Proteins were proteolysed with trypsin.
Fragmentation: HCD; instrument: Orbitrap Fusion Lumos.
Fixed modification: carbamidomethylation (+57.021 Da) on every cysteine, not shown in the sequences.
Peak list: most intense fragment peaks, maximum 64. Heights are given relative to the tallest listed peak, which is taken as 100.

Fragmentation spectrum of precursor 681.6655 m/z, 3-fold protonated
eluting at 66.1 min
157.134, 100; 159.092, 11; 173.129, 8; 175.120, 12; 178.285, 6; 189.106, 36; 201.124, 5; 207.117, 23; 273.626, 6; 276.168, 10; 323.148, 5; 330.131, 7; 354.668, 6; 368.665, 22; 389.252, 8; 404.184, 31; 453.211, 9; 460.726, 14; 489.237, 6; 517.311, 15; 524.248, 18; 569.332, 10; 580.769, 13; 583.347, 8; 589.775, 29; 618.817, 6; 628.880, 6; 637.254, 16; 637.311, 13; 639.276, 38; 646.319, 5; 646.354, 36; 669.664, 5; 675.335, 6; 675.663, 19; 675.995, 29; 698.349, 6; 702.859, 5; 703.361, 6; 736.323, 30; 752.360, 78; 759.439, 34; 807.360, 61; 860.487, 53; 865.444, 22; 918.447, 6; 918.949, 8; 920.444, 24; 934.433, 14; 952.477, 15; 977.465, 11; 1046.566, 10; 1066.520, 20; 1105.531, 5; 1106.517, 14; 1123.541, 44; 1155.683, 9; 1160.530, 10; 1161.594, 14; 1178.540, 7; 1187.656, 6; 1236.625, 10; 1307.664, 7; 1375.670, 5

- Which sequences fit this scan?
  1. HANPCGVAIGNSILDAYDR - 99%

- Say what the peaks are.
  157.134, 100 [?]; 159.092, 11 [?]; 173.129, 8 [internal SI-CO]; 175.120, 12 [y1]; 178.285, 6 [?]; 189.106, 36 [?]; 201.124, 5 [internal SI]; 207.117, 23 [?]; 273.626, 6 [?]; 276.168, 10 [?]; 323.148, 5 [b3]; 330.131, 7 [?]; 354.668, 6 [?]; 368.665, 22 [b7^2]; 389.252, 8 [?]; 404.184, 31 [b8^2]; 453.211, 9 [y3]; 460.726, 14 [b9^2]; 489.237, 6 [b10^2]; 517.311, 15 [?]; 524.248, 18 [y4]; 569.332, 10 [?]; 580.769, 13 [b12-H2O^2]; 583.347, 8 [?]; 589.775, 29 [b12^2]; 618.817, 6 [y11^2]; 628.880, 6 [?]; 637.254, 16 [b6]; 637.311, 13 [b13-H2O^2]; 639.276, 38 [y5]; 646.319, 5 [b13^2]; 646.354, 36 [?]; 669.664, 5 [?]; 675.335, 6 [?]; 675.663, 19 [precursor-H2O^3]; 675.995, 29 [precursor-NH3^3]; 698.349, 6 [?]; 702.859, 5 [b14^2]; 703.361, 6 [b14^2 M+1]; 736.323, 30 [b7]; 752.360, 78 [y6]; 759.439, 34 [?]; 807.360, 61 [b8]; 860.487, 53 [?]; 865.444, 22 [y7]; 918.447, 6 [?]; 918.949, 8 [?]; 920.444, 24 [b9]; 934.433, 14 [?]; 952.477, 15 [y8]; 977.465, 11 [b10]; 1046.566, 10 [?]; 1066.520, 20 [y9]; 1105.531, 5 [y10-H2O]; 1106.517, 14 [y10-NH3]; 1123.541, 44 [y10]; 1155.683, 9 [?]; 1160.530, 10 [b12-H2O]; 1161.594, 14 [?]; 1178.540, 7 [b12]; 1187.656, 6 [?]; 1236.625, 10 [y11]; 1307.664, 7 [y12]; 1375.670, 5 [?]

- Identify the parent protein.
  Bifunctional purine biosynthesis protein PurH (purH, Q8X611), residues 288 to 306.

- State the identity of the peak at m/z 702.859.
  The ion b14^2 accounts for m/z 702.859: the first 14 residues (HANPCGVAIGNSIL), charge 2+.

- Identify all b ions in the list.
  b3, b6, b7, b8, b9, b10, b12, b13 and b14.

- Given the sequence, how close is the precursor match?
  The theoretical value, m/z 681.6619, yields a relative error of +5.2 ppm.